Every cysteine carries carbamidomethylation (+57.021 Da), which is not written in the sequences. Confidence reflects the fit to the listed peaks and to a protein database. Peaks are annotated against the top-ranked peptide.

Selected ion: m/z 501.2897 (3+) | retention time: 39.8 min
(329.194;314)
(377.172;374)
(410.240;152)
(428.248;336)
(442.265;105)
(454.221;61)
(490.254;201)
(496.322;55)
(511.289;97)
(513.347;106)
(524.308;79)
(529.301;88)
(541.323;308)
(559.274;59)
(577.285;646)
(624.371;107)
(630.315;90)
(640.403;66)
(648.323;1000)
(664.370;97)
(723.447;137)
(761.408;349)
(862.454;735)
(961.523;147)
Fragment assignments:
m/z 377.172: y3 +DDK
m/z 490.254: y4 +I
m/z 577.285: y5 +S
m/z 648.323: y6 +A
m/z 761.408: y7 +L
m/z 862.454: y8 +T
m/z 961.523: y9 +V
m/z 428.248: b4
m/z 640.403: b6 +LV
m/z 559.274: y5-H2O
m/z 630.315: y6-H2O
m/z 410.240: b4-H2O
m/z 524.308: b5-NH3
m/z 723.447: b7-H2O
m/z 442.265: internal-ISQL
Hits: {"VISQLVTLASIDDK": 0.99}
Molecular formula: C66H116N16O23
Calculated monoisotopic mass: 1500.8399 Da
Mass error: +4.9 ppm
Explained intensity: 78%
Order not fixed by the main ion series: V1-Q4, D12-K14

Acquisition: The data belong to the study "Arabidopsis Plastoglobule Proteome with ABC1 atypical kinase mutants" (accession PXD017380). Species: Arabidopsis thaliana. Sample conditions: strain: Col-0; time: 2.5 weeks growth; medium: soil, 16 hour photoperiod. Protease for the digest: trypsin. Instrument for these spectra: Q Exactive.